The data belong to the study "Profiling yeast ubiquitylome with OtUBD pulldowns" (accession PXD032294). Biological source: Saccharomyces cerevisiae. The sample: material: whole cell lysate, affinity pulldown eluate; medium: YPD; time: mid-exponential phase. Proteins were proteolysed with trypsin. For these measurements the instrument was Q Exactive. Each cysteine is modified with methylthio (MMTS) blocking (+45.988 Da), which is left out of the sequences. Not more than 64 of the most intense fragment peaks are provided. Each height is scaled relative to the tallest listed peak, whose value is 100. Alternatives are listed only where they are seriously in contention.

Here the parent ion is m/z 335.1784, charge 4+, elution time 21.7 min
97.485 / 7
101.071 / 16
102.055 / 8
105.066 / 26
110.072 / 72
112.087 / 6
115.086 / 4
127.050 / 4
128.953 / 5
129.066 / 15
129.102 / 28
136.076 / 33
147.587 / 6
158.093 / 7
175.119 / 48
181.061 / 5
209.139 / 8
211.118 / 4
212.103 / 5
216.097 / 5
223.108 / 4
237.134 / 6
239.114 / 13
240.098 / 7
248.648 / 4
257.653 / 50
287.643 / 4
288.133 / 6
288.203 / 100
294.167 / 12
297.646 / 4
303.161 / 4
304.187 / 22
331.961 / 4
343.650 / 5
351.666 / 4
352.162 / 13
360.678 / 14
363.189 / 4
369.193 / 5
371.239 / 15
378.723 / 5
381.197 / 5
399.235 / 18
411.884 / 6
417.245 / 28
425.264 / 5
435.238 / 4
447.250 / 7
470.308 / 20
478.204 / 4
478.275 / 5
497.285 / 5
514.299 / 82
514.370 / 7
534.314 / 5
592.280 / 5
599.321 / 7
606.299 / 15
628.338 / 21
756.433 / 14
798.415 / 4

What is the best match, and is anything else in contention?
SQQTHKNPELR
Match confidence: very high
Alternatives: none

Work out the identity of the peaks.
y1	175.119
y2	288.203
y3	417.245
y4	514.299
y4 2+	257.653
y5	628.338
y6	756.433
y6 2+	378.723
y7 2+	447.250
b2	216.097
y1-NH3	158.093
y3-H2O	399.235
y4-H2O 2+	248.648
int. TH-CO	211.118
int. NP	212.103
int. TH	239.114
imm(Q)	101.071
imm(E)	102.055
imm(H)	110.072
imm(R-NH3)	112.087
Another precursor seems to contribute: RHSYAQSSHIR, charge 4, m/z 336.17; its peaks: b2 294.167, b3 381.197, y3 425.264, y5 599.321, y7 798.415